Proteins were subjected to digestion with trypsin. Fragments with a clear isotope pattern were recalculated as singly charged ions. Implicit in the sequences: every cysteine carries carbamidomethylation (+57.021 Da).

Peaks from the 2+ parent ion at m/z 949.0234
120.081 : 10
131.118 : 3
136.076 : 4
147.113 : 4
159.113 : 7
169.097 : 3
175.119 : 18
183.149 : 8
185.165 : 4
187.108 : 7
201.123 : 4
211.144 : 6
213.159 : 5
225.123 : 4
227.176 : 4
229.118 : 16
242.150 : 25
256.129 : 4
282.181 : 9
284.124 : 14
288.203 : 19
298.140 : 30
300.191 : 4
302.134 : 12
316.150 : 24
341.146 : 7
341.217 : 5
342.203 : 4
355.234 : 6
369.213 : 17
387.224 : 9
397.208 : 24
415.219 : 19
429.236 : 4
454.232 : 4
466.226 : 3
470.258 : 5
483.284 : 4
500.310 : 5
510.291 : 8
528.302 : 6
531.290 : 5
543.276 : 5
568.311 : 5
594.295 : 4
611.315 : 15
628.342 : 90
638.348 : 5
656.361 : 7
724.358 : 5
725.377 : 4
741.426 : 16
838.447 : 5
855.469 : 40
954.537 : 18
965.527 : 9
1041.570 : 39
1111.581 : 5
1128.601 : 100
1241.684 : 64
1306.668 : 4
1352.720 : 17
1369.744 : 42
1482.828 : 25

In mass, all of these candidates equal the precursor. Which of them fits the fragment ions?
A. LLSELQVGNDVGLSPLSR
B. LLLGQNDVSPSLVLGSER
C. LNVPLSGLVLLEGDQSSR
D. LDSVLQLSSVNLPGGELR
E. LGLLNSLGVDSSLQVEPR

D fits best.

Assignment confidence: 0.99
Annotated peaks: int(SV-CO) at 159.113; int(SV-H2O) at 169.097; y1 at 175.119; int(LP-CO) at 183.149; int(VL-CO) at 185.165; int(SV) at 187.108; a2 at 201.123; int(LP) at 211.144; int(VL) at 213.159; b2 at 229.118; int(LQ) at 242.150; int(SVL-H2O) at 282.181; int(DSV-H2O) at 284.124; y2 at 288.203; b3-H2O at 298.140; int(SVL) at 300.191; int(DSV) at 302.134; b3 at 316.150; int(PGGE) at 341.146; int(VLQ) at 341.217; int(LQL) at 355.234; a4 at 387.224; b4-H2O at 397.208; b4 at 415.219; int(PGGEL) at 454.232; a5 at 500.310; b5-H2O at 510.291; b5 at 528.302; y5 at 531.290; y6-NH3 at 611.315; y6 at 628.342; b6-H2O at 638.348; b6 at 656.361; y7 at 741.426; y8-NH3 at 838.447; y8 at 855.469; y9 at 954.537; y10 at 1041.570; y11-NH3 at 1111.581; y11 at 1128.601; y12 at 1241.684; y13-NH3 at 1352.720; y13 at 1369.744; y14 at 1482.828